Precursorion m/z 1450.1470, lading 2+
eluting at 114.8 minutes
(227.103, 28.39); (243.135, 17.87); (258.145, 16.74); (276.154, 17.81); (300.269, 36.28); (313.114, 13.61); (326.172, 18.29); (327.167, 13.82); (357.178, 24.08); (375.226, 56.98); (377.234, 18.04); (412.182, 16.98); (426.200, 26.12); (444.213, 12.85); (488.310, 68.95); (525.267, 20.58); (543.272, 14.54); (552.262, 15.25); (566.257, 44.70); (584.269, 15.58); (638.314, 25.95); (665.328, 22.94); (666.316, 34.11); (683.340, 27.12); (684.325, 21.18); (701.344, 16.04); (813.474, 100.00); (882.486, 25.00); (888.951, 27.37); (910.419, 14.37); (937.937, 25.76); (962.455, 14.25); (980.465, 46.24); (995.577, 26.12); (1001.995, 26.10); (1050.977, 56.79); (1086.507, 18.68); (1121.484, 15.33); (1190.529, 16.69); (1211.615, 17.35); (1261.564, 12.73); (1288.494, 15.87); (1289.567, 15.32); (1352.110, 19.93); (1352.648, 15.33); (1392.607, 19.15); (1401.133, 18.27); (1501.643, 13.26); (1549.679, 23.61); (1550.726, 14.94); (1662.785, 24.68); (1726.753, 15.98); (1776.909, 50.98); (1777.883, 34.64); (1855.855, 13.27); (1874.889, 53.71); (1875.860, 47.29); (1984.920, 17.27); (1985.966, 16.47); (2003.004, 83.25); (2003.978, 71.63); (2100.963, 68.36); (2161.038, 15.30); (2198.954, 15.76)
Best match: LENSVSAPEPDIS(+79.97)EEELS(+79.97)PEVIVEK 99%
PTMs: phosphorylation on S13 and phosphorylation on S18
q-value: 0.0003
From protein: Zinc finger protein 184 (ZNF184, Q99676)
Protein positions: 105-129
Species: Homo sapiens
Order taken from the database: L1-E2, S6-A7, P8-L17, P19-V21, E24-K25
Assignments:
m/z 276.15: y2
m/z 375.23: y3
m/z 488.31: y4
m/z 813.47: y7
m/z 980.47: y8
m/z 2198.95: y18
m/z 243.14: b2
m/z 357.18: b3
m/z 444.21: b4
m/z 543.27: b5
m/z 701.34: b7
m/z 258.15: y2-H2O
m/z 882.49: y8-H3PO4
m/z 962.46: y8-H2O
m/z 995.58: y9-H3PO4
m/z 1549.68: y13-H3PO4
m/z 1662.79: y14-H3PO4
m/z 1874.89: y16-H3PO4
m/z 937.94: y16-H3PO4++
m/z 2100.96: y18-H3PO4
m/z 1050.98: y18-H3PO4++
m/z 1086.51: y19-H3PO4++
m/z 426.20: b4-H2O
m/z 525.27: b5-H2O
m/z 683.34: b7-H2O
m/z 684.33: b7-NH3
m/z 910.42: b9-NH3
m/z 1401.13: precursor-H3PO4++
m/z 227.10: int(PE)
m/z 326.17: int(PDI)

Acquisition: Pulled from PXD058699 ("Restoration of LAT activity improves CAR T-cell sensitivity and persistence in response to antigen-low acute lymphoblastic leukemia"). Sample source (organism): Homo sapiens. Experimental condition: strain: Jurkat (CD22BBz CAR clone) co-incubated with NALM6; material: cells; time: 15 min co-incubation; extract: phosphopeptides (TiO2 and Fe-NTA enrichment); fraction: high pH fraction 5. For digestion, trypsin was used. Measured on Q Exactive HF-X (HCD).